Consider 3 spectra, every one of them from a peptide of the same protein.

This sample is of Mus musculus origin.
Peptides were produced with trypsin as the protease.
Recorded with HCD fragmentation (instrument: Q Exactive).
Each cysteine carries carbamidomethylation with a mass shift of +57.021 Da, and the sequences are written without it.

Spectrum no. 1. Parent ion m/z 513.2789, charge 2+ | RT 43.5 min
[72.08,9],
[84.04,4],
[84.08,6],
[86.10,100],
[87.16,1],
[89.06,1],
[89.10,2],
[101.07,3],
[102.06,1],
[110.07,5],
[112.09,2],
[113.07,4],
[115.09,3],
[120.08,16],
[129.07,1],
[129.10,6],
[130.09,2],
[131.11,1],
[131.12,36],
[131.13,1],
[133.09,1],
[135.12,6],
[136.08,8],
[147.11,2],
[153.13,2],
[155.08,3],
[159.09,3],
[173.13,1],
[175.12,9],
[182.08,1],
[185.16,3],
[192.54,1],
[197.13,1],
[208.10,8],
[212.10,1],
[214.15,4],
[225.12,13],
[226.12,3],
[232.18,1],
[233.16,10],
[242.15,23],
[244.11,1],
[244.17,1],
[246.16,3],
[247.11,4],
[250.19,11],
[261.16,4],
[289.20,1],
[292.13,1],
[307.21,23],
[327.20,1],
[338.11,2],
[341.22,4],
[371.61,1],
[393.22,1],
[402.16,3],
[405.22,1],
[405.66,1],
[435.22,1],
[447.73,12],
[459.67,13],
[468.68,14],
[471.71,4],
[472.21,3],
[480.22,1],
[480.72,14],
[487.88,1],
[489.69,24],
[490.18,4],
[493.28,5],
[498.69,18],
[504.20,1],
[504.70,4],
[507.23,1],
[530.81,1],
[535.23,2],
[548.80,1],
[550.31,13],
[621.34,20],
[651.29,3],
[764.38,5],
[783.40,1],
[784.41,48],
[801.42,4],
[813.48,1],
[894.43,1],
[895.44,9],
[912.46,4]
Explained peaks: L/I immonium 86.10; y7 784.41; y3 307.21; b2 242.15; y6 621.34; b2-NH3 225.12; y5 550.31; y2 250.19; y8-NH3 895.44; Y immonium 136.08; y1-H2O 135.12; y4 493.28; y8 912.46; Q-NH3 immonium 84.04; a2 214.15; W immonium 159.09; Q immonium 101.07; GP internal 155.08; y1 153.13; y3-H2O 289.20; b3 405.22; AG internal 129.07; y2-H2O 232.18; GW internal 244.11; QY internal 292.13
Assignment: LQYAGWGPK[+6.0201]
Confidence: high, 99%

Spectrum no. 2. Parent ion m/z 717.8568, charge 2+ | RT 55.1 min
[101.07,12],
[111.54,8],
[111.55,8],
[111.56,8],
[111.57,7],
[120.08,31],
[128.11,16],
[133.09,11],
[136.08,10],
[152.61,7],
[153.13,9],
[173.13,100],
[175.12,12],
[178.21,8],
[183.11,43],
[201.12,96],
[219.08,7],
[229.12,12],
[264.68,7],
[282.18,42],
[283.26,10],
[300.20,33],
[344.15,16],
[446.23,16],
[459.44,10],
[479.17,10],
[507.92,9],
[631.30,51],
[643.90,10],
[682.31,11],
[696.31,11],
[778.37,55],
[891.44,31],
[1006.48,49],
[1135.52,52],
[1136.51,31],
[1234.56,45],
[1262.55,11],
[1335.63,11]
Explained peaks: a2 173.13; b2 201.12; y6 778.37; b10 1135.52; y5 631.30; y8 1006.48; b2-H2O 183.11; b3-H2O 282.18; y2 300.20; F immonium 120.08; b8 891.44; VED internal 344.15; y7(2+) 446.23; VE internal 229.12; y11 1335.63; y1 153.13
Assignment: VTVEDLFSEDFK[+6.0201]
Confidence: high, 99%

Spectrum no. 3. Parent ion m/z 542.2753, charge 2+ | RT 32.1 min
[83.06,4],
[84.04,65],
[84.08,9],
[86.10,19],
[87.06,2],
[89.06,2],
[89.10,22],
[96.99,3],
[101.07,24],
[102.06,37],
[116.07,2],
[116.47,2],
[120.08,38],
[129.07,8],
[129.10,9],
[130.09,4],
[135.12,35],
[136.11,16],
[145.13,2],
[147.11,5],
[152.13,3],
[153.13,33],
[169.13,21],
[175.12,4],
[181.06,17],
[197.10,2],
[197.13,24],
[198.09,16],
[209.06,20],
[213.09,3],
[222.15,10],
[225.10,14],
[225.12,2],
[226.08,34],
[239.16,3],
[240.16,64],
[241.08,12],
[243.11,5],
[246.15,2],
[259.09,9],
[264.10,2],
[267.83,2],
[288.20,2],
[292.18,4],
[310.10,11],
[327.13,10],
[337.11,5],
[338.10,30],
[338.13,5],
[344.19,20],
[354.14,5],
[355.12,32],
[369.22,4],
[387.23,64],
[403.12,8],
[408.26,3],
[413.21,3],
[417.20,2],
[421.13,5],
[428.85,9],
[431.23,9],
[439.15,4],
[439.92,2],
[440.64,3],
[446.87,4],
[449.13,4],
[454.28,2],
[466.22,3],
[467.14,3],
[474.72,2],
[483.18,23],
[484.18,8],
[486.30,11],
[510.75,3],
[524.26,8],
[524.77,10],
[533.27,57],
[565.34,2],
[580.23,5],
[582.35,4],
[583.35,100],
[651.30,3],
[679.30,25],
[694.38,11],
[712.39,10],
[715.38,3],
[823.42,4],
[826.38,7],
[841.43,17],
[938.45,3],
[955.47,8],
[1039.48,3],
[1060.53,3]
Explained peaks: y5 583.35; E-H2O immonium 84.04; y3 387.23; y2 240.16; precursor-H2O(2+) 533.27; F immonium 120.08; E immonium 102.06; y1-H2O 135.12; b2-NH3 226.08; y1 153.13; b3-NH3 355.12; b6-H2O 679.30; a1 101.07; PV internal 197.13; b4-H2O 483.18; PV-CO internal 169.13; PVF internal 344.19; y7 841.43; y1-NH3 136.11; b2-H2O 225.10; EE-H2O internal 241.08; y6-H2O 694.38; y4 486.30; y6 712.39; y2-H2O 222.15; EE internal 259.09; PVFS internal 431.23; b7-H2O 826.38; b3-H2O 354.14; b2 243.11; b5-H2O 580.23; y7-H2O 823.42; y3-H2O 369.22; y5(2+) 292.18; y8-NH3 938.45; y5-H2O 565.34; N immonium 87.06
Assignment: QNEEPVFSK[+6.0201]
Confidence: high, 99%

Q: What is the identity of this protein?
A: A-type potassium channel modulatory protein DPP6 (Dpp6, Q9Z218).

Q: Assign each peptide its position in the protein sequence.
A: VTVEDLFSEDFK (70-81), LQYAGWGPK (181-189), QNEEPVFSK (372-380).

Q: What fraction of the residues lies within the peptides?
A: They cover 4% of the protein, 30 of its 804 residues.